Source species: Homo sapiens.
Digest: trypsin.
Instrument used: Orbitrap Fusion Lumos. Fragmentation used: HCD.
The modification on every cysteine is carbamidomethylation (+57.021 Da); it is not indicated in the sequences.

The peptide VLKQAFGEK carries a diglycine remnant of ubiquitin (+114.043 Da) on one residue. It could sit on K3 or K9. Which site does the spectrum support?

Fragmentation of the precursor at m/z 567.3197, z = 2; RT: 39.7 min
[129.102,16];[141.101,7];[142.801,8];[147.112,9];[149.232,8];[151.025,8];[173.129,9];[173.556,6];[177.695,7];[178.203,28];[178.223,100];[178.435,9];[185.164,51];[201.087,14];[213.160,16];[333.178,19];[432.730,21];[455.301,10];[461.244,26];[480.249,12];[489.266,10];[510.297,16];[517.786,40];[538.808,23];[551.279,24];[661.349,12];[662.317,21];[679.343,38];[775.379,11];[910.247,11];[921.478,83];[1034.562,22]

K3 is the site: VLK(gg)QAFGEK. Fits K3, not K9: y3 at 333.178, y5 at 551.279 and y6 at 679.343.

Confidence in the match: firm, 99%
Peak labels:
129.102 y1-H2O
147.112 y1
185.164 a2
213.160 b2
333.178 y3
455.301 b3
461.244 y7++
480.249 y4
517.786 y8++
551.279 y5
662.317 y6-NH3
679.343 y6
921.478 y7
1034.562 y8